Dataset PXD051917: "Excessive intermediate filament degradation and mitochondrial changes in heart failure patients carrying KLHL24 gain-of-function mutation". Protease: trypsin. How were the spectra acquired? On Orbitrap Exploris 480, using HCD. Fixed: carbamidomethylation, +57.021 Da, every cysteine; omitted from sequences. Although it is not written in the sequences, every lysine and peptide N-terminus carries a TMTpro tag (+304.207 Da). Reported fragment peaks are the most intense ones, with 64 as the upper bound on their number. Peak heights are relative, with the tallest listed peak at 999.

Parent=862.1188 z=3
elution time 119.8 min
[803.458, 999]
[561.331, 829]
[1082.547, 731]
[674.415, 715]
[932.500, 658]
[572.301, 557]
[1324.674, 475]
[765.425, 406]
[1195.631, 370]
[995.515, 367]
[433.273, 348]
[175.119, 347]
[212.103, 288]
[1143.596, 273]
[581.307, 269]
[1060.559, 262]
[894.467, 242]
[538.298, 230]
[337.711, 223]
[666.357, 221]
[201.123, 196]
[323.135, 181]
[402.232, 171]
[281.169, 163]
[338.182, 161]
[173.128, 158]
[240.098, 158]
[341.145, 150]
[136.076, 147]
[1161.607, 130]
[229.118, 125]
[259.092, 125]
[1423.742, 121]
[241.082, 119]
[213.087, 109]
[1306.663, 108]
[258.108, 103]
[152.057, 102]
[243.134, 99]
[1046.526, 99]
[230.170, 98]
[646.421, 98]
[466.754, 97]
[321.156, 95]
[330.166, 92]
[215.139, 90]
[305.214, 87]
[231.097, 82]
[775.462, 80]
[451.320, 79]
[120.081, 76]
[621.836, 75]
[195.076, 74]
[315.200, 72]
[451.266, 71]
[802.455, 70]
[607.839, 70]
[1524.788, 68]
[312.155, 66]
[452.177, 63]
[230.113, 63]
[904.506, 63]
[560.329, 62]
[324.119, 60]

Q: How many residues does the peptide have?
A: Number of residues: 19.

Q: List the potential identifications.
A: QQLEEQTVELSTEVQSLYR
P(correct): 99%

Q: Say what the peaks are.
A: 136.076: Y immonium, 173.128: TV-CO internal, 175.119: y1, 201.123: TV internal, 212.103: QT-H2O internal, 213.087: TE-H2O internal, 215.139: LE-CO internal, 229.118: VE internal, 230.113: QT internal, 231.097: TE internal, 240.098: EQ-H2O internal, 241.082: EE-H2O internal, 243.134: LE internal, 258.108: EQ internal, 259.092: EE internal, 305.214: cleaved tag, 312.155: TVE-H2O internal, 321.156: y2-NH3, 330.166: TVE internal, 338.182: y2, 433.273: b1, 451.266: y3, 538.298: y4, 561.331: b2, 646.421: a3, 666.357: y5, 674.415: b3, 765.425: y6, 775.462: a4, 803.458: b4, 894.467: y7, 904.506: a5, 932.500: b5, 995.515: y8, 1060.559: b6, 1082.547: y9, 1143.596: b7-H2O, 1161.607: b7, 1195.631: y10, 1306.663: y11-H2O, 1324.674: y11, 1423.742: y12, 1524.788: y13

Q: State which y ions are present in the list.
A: y1, y2, y3, y4, y5, y6, y7, y8, y9, y10, y11, y12 and y13.

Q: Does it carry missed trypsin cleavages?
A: It has none.

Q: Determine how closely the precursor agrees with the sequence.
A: Error in ppm: -0.3 (calculated m/z 862.1190).